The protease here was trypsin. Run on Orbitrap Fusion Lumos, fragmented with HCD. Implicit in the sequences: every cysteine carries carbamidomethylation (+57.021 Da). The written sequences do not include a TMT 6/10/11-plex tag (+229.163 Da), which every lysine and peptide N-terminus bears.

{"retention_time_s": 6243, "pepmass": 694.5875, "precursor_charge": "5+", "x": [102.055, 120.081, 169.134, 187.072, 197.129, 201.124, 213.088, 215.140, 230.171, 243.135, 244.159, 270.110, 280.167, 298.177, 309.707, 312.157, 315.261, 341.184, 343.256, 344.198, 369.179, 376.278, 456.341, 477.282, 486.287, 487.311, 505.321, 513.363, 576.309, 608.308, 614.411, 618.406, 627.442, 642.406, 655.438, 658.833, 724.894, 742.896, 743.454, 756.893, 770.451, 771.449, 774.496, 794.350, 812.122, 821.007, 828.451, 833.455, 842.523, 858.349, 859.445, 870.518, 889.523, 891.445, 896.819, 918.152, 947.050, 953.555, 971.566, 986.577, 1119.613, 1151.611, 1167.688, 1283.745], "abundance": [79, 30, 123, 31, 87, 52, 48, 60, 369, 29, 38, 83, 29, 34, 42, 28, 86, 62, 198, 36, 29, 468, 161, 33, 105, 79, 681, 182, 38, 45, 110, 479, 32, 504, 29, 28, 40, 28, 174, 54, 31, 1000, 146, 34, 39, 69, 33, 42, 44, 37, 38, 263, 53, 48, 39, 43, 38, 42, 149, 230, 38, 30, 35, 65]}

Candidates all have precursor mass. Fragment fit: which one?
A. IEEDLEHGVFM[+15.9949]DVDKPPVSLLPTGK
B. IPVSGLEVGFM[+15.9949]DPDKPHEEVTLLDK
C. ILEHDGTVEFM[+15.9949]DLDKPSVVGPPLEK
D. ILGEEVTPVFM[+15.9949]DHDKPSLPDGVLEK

Which one? D, ILGEEVTPVFM[+15.9949]DHDKPSLPDGVLEK.

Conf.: 99%
Labelled peaks:
- b5, 771.449
- y2, 505.321
- b4, 642.406
- y3, 618.406
- y1, 376.278
- intact tag, 230.171
- b6, 870.518
- y7, 986.577
- b1, 343.256
- b3, 513.363
- a5, 743.454
- b2, 456.341
- b7, 971.566
- y5, 774.496
- internal-PV-CO, 169.134
- a4, 614.411
- internal-PV, 197.129
- a1, 315.261
- internal-PDG, 270.110
- imm. E, 102.055
- y2-H2O, 487.311
- y11^2, 821.007
- y10, 1283.745
- internal-LE-CO, 215.140
- y6, 889.523
- internal-VT, 201.124
- internal-PD, 213.088
- a6, 842.523
- b21^3, 918.152
- y18^3, 833.455
- y3^2, 309.707
- b7-H2O, 953.555
- y16-CH4SO^2, 1119.613
- y2-H2O^2, 244.159
- y13^2, 947.050
- internal-PVF, 344.198
- b9, 1167.688
- internal-VTP, 298.177
- b18^3, 828.451
- internal-GE, 187.072
- y16^2, 1151.611
- imm. F, 120.081
- internal-LE, 243.135
- internal-PDGV, 369.179
- internal-KPSL, 655.438
- internal-VTP-H2O, 280.167